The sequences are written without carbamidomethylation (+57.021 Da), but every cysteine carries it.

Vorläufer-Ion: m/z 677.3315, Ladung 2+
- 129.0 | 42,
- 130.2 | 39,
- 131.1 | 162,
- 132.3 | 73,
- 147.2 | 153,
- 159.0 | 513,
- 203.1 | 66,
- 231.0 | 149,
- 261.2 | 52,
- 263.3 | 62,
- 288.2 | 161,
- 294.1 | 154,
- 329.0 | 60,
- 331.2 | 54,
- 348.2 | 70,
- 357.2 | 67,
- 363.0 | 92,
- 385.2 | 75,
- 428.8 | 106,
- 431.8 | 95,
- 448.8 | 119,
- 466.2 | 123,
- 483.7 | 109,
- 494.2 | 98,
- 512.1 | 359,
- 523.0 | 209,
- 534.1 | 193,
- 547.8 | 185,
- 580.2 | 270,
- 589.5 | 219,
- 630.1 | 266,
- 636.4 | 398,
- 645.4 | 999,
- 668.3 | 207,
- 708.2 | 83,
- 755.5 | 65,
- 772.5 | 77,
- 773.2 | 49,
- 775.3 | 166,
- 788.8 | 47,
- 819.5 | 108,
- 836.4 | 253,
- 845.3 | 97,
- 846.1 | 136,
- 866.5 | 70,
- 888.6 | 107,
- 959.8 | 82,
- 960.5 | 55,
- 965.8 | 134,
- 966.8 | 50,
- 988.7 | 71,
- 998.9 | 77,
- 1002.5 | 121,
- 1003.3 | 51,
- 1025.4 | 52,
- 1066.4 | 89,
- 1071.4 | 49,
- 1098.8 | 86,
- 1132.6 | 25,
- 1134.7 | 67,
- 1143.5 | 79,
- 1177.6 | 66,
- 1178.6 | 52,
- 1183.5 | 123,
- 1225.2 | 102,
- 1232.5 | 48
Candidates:
1. SAETEKELATM[Oxidation]K (prob. 0.99)
Modified residues: oxidation on M11; Calculated mass: 1352.6493 Da; Intensity explained: 29%; Cleavages seen: 7 of 11; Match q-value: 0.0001; Observed mass: 1352.648 Da
Fragment matches:
147.2 → y1
294.1 → y2
466.2 → y4
836.4 → y7
1066.4 → y9
534.1 → y9^2+
159.0 → b2
288.2 → b3
775.3 → b7
129.0 → y1-H2O
1177.6 → y10-H2O
589.5 → y10-H2O^2+
131.1 → a2
668.3 → p-H2O^2+

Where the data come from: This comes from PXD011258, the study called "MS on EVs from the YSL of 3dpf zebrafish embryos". The analysed material came from Danio rerio. Experimental condition: material: extracellular vesicles. Enzyme used for proteolysis: trypsin. Setup: LTQ Orbitrap, HCD. Fragment tolerance: 0.5 m/z.